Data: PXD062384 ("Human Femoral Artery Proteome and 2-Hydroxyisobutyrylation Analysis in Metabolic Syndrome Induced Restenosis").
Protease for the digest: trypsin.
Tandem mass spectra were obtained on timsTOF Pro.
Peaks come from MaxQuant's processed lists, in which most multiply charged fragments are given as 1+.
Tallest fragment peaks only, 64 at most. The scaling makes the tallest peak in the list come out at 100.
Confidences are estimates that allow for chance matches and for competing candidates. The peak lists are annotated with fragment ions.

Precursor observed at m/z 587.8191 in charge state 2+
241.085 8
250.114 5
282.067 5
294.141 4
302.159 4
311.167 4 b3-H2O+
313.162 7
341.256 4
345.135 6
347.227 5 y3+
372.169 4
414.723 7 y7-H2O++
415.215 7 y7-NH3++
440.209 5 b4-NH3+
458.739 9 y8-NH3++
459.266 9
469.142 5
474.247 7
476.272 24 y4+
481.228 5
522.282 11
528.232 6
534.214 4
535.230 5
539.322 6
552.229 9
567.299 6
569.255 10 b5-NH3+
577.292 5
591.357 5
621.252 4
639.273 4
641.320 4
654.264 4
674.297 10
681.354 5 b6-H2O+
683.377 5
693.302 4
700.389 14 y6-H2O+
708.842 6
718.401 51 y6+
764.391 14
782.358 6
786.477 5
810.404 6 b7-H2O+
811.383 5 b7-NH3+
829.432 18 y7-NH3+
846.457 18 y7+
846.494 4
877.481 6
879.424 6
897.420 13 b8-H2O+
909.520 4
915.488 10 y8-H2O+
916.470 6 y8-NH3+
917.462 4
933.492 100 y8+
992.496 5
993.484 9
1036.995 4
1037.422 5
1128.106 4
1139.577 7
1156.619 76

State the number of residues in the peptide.
The peptide is 10 residues long.

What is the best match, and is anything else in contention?
QLSQELESLK [very strong, 99%]

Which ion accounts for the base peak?
The m/z 933.492 peak is y8+, meaning the last 8 residues (SQELESLK), charge 1+.

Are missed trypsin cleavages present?
No missed cleavages.